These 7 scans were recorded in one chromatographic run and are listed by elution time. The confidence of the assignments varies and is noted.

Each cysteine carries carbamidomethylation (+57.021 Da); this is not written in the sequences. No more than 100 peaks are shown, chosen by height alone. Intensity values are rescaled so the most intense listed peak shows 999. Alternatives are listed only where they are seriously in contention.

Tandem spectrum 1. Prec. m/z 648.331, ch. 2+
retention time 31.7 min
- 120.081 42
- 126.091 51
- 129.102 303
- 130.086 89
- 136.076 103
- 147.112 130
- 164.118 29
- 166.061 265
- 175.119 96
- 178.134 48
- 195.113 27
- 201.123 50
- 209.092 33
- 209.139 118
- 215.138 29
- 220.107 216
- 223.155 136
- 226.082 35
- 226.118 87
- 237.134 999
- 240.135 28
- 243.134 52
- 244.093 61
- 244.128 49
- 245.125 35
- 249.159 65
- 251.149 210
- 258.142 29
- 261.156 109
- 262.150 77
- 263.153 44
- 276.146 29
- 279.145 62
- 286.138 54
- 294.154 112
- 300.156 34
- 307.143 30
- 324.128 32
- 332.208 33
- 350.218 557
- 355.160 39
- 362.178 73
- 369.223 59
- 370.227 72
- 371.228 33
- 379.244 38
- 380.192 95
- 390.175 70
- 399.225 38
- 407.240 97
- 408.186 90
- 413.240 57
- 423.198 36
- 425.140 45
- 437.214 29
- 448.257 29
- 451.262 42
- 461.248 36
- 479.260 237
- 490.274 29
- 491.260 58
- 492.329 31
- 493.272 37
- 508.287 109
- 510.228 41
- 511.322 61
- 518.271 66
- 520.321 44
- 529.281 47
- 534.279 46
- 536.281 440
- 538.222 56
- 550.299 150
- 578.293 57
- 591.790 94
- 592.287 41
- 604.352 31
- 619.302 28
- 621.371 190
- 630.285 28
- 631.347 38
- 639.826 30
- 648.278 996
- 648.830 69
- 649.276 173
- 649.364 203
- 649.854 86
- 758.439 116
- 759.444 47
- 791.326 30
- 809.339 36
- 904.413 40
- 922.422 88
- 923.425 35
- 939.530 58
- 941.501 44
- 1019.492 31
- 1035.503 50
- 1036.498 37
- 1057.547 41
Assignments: y1-H2O at 129.102, y1-NH3 at 130.086, y1 at 147.112, a2 at 201.123, y2-NH3 at 244.128, a3 at 258.142, y2 at 261.156, b3 at 286.138, y8++ at 448.257, a5 at 510.228, y10++ at 534.279, b5 at 538.222, y11++ at 591.790, y11++ isotope at 592.287, parent-NH3++ at 639.826, y7 at 758.439, y7 isotope at 759.444, b8-H2O at 791.326, b8 at 809.339, b9-H2O at 904.413, b9 at 922.422, b9 isotope at 923.425, b10 at 1035.503, b10 isotope at 1036.498
Likeliest peptide: IN[+0.9840]GDHPSSLLNK
ID confidence: 90%
Lower-ranked matches: n/a
Molecular formula: C55H90N16O20
Bond coverage: 9 of 11

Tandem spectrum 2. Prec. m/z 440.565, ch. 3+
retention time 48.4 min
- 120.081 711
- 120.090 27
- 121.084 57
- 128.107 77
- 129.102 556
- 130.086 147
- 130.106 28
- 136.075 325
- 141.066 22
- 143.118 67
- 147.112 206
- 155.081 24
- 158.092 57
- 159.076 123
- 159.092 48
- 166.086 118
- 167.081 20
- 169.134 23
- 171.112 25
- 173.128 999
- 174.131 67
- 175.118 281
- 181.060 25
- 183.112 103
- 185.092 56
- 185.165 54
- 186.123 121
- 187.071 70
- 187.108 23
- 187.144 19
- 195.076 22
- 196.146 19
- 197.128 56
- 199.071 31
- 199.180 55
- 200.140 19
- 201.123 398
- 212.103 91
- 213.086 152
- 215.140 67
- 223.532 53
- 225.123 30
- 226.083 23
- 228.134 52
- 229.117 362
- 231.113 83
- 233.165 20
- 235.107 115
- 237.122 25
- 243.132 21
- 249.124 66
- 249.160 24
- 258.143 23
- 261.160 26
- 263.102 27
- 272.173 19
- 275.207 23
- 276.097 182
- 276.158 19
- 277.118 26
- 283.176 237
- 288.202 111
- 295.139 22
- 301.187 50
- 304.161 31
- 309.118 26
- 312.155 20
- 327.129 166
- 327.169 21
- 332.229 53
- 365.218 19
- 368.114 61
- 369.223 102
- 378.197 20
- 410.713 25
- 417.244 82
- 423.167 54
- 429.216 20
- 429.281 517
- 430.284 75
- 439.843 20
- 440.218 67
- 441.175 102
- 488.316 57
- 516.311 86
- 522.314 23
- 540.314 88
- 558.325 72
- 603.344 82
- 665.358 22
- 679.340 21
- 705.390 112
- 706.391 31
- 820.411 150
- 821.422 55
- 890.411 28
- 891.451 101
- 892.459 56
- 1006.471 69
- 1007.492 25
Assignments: imm. F at 120.081, imm. F isotope at 121.084, y1-H2O at 129.102, y1-NH3 at 130.086, y1-H2O isotope at 130.106, y1 at 147.112, PG internal at 155.081, DA-CO internal at 159.076, a2 at 173.128, a2 isotope at 174.131, b2-H2O at 183.112, GK internal at 186.123, DA internal at 187.071, b2 at 201.123, y4++ at 215.140, LD internal at 229.117, N[+0.9840]F-CO internal at 235.107, FE-CO internal at 249.124, N[+0.9840]F internal at 263.102, y2 at 275.207, FE internal at 277.118, PGK internal at 283.176, y3 at 332.229, y7++ at 410.713, y4 at 429.281, y4 isotope at 430.284, y5-H2O at 540.314, y5 at 558.325, y6 at 705.390, y6 isotope at 706.391, y7 at 820.411, y7 isotope at 821.422, y8 at 891.451, y8 isotope at 892.459, y9 at 1006.471
Likeliest peptide: SLLDAN[+0.9840]FEPGKK
ID confidence: 99%
Lower-ranked matches: n/a
Molecular formula: C59H94N14O20
Bond coverage: 10 of 11

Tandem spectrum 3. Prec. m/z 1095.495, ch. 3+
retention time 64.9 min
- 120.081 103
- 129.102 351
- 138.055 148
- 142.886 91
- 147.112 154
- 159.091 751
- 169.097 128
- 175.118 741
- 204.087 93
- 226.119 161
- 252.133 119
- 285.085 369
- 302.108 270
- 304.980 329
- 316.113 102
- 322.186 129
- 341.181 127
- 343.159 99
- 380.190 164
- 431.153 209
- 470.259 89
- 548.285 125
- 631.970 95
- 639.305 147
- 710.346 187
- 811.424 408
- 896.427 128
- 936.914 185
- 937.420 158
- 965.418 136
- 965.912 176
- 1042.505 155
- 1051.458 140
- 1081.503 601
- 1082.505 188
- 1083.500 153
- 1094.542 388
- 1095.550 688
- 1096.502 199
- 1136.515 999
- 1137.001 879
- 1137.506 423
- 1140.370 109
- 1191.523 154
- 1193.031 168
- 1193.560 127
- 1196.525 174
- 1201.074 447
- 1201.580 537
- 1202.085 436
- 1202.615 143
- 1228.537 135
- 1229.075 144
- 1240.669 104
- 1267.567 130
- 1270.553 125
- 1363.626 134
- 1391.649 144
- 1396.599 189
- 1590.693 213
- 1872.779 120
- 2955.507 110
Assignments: imm. F at 120.081, imm. W at 159.091, PA internal at 169.097, y1 at 175.118, y3++ at 226.119, b2 at 302.108, DEA internal at 316.113, y2 at 322.186, PATA internal at 341.181, PSSA internal at 343.159, b3 at 431.153, y5 at 639.305, y6 at 710.346, y7 at 896.427, y17++ at 936.914, y17++ isotope at 937.420, y18++ at 965.418, y18++ isotope at 965.912, y9 at 1081.503, y9 isotope at 1082.505, y9 2nd isotope at 1083.500, y22++ at 1136.515, y23++ at 1193.031, y10 at 1196.525, y24++ at 1228.537, y11 at 1267.567, y25-NH3++ at 1270.553, y28++ at 1391.649, y12 at 1396.599, y14 at 1590.693
Likeliest peptide: WDEAGPATALPSSAGPGQGHEADGQWATSEFR isolated at M+1
ID confidence: 99%
Lower-ranked matches: n/a
Molecular formula: C142H203N41O50
Bond coverage: 19 of 31

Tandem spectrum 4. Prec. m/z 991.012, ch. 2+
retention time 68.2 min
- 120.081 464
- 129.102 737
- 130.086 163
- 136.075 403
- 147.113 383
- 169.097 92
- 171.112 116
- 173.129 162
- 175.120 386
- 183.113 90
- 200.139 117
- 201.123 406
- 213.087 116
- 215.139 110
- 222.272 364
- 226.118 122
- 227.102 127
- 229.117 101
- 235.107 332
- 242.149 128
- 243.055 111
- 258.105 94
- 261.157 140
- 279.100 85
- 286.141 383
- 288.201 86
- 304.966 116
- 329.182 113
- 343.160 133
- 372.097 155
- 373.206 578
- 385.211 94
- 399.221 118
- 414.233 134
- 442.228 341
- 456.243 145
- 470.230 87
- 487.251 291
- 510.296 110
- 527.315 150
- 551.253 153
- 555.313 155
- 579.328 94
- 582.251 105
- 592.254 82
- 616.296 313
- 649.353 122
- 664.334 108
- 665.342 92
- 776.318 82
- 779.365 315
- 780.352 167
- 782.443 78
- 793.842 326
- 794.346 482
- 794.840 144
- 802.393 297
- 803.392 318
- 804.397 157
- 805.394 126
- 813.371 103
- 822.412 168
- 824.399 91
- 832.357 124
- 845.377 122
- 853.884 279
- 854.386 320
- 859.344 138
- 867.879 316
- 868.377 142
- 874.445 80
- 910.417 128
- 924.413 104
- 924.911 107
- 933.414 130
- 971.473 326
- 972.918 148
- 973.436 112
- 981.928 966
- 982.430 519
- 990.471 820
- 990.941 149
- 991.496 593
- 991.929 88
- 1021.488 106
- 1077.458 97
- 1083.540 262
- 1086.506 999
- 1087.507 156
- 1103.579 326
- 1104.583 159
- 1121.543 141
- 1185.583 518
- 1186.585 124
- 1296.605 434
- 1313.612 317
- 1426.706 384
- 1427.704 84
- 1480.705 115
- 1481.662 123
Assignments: y1-H2O at 129.102, y1-NH3 at 130.086, y1 at 147.113, b2 at 171.112, DGL internal at 286.141, QVN[+0.9840] internal at 343.160, y3 at 373.206, b4 at 385.211, DGLL internal at 399.221, a5 at 414.233, b5 at 442.228, LQVN[+0.9840] internal at 456.243, y4-NH3 at 470.230, y4 at 487.251, a6 at 527.315, b6 at 555.313, y5 at 616.296, y9 at 971.473, y10 at 1086.506, y10 isotope at 1087.507, y11 at 1185.583, y11 isotope at 1186.585, y12-NH3 at 1296.605, y12 at 1313.612, y13 at 1426.706, y13 isotope at 1427.704
Likeliest peptide: IGVDGLLQVN[+0.9840]GQAVENPEK
ID confidence: 98%
Lower-ranked matches: n/a
Molecular formula: C85H141N23O31
Bond coverage: 12 of 18

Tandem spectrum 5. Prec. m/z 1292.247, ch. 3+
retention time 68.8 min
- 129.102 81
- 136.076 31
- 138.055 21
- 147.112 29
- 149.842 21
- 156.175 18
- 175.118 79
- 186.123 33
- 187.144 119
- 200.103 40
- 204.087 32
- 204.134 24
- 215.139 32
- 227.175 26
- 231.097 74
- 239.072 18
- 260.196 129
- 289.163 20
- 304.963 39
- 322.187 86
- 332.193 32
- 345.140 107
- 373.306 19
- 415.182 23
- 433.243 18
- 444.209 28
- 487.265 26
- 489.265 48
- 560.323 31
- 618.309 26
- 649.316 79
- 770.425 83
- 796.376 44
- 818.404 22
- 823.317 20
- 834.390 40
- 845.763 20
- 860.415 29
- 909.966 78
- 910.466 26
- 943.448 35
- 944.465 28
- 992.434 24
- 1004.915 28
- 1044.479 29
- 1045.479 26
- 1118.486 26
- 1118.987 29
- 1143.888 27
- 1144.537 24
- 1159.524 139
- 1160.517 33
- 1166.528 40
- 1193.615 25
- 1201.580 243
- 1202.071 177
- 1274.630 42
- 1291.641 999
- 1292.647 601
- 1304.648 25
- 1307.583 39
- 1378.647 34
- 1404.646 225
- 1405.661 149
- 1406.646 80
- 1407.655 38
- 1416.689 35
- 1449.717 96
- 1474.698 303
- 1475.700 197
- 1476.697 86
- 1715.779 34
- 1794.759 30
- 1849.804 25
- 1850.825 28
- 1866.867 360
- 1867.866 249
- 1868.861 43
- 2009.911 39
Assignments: y1-H2O at 129.102, y1 at 147.112, b2 at 231.097, y2 at 260.196, b3 at 345.140, b4 at 444.209, y5 at 489.265, y6 at 618.309, y8 at 834.390, b13 at 1307.583
Likeliest peptide: TENVPSHLEGAGDATEMVADHGFEGTVTSVSEEGGDIK isolated at M+2
ID confidence: 90%
Lower-ranked matches: n/a
Molecular formula: C161H250N44O65S
Bond coverage: 9 of 37

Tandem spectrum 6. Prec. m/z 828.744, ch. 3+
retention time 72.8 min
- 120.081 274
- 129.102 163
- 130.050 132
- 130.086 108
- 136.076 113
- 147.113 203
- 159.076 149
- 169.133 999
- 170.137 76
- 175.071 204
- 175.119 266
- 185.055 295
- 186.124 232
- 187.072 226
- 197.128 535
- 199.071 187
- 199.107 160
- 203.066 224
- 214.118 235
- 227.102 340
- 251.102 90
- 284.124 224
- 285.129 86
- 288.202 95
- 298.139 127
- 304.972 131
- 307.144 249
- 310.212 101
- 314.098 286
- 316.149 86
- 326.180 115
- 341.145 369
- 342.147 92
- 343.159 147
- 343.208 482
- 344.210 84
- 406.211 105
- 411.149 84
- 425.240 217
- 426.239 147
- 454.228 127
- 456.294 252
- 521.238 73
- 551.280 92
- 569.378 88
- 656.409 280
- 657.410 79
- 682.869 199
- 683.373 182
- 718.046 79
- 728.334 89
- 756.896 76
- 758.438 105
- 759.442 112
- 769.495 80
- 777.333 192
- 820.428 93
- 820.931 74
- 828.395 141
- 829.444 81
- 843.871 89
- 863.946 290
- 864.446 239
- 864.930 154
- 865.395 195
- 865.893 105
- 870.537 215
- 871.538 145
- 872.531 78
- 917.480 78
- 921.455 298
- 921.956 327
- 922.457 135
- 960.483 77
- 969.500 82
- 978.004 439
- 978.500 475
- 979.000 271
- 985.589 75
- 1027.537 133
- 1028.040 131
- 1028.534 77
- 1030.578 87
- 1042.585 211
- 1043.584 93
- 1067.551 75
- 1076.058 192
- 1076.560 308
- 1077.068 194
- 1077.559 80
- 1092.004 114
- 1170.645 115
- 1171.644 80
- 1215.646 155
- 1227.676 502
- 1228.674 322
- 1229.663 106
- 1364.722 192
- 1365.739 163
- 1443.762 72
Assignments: imm. F at 120.081, PV-CO internal at 169.133, PV-CO internal isotope at 170.137, a2 at 175.071, y1 at 175.119, b2-H2O at 185.055, PV internal at 197.128, EP-CO internal at 199.107, b2 at 203.066, EP internal at 227.102, LDS-H2O internal at 298.139, PVL internal at 310.212, b3-H2O at 314.098, LDS internal at 316.149, y3-NH3 at 326.180, y3 at 343.208, y3 isotope at 344.210, b4-H2O at 411.149, PVLD internal at 425.240, y4 at 456.294, y5 at 569.378, y6 at 656.409, y6 isotope at 657.410, y13++ at 682.869, y13++ isotope at 683.373, y7 at 769.495, y16++ at 820.428, y16++ isotope at 820.931, y17++ at 863.946, y17++ isotope at 864.446, y8 at 870.537, y8 isotope at 871.538, y18++ at 921.455, y18++ isotope at 921.956, y18++ 2nd isotope at 922.457, y19-NH3++ at 969.500, y19++ at 978.004, y19++ isotope at 978.500, y19++ 2nd isotope at 979.000, y20++ at 1027.537, y20++ isotope at 1028.040, y20++ 2nd isotope at 1028.534, y10 at 1042.585, y10 isotope at 1043.584, y21-NH3++ at 1067.551, y21++ at 1076.058, y21++ isotope at 1076.560, y21++ 2nd isotope at 1077.068, y11 at 1170.645, y11 isotope at 1171.644, y12 at 1227.676, y12 isotope at 1228.674, y13 at 1364.722
Likeliest peptide: DSEPVLDSGAFHGQGDTLSILPAR isolated at M+2
ID confidence: 99%
Lower-ranked matches: n/a
Molecular formula: C107H168N30O38
Bond coverage: 18 of 23

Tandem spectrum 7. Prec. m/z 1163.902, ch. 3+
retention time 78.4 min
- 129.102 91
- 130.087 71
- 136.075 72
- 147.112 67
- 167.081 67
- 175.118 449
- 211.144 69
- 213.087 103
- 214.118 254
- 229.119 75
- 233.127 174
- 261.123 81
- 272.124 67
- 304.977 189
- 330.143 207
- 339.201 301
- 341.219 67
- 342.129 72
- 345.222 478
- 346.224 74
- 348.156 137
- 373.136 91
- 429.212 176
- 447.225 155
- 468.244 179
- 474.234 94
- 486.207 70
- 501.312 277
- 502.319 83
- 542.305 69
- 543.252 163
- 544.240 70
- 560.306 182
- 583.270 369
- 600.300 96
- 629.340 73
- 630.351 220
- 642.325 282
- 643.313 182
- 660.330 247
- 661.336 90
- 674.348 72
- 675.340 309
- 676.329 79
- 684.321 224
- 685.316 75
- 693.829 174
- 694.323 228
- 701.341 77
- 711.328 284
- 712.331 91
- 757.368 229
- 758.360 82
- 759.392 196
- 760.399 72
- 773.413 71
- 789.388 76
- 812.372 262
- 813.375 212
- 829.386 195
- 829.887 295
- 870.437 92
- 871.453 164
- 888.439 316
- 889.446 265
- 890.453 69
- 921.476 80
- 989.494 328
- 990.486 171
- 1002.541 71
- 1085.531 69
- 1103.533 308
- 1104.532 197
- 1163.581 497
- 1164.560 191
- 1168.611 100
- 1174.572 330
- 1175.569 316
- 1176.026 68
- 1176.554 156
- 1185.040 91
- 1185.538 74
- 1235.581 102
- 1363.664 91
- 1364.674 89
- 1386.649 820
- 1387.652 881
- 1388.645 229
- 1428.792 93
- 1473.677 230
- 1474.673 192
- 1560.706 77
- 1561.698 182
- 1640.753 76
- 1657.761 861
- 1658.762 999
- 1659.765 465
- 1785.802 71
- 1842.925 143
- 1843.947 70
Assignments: imm. Y at 136.075, y1 at 175.118, b7 at 773.413, b10-NH3 at 1085.531, y22-H2O++ at 1185.040, y22-H2O++ isotope at 1185.538, b31++ at 1657.761
Likeliest peptide: TVSLRSEETVSGLKGYVAAGTCLMQGEEVTCR isolated at M+1
ID confidence: 35%
Lower-ranked matches: GLNM[+15.9949]AATFLGNNTAIQELFTRVSEHFSAMFR (20%)
The fragments do not clearly separate these candidates.

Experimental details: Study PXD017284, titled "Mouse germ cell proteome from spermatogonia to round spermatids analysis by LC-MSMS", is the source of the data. The sample originates from Mus musculus. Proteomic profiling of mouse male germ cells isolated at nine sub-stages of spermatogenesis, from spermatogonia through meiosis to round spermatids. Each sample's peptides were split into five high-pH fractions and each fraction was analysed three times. The sample: material: male germ cells; time: round spermatids; fraction: fraction 1. Protein digestion was performed with trypsin. Spectra from Q Exactive HF, fragmentation method HCD.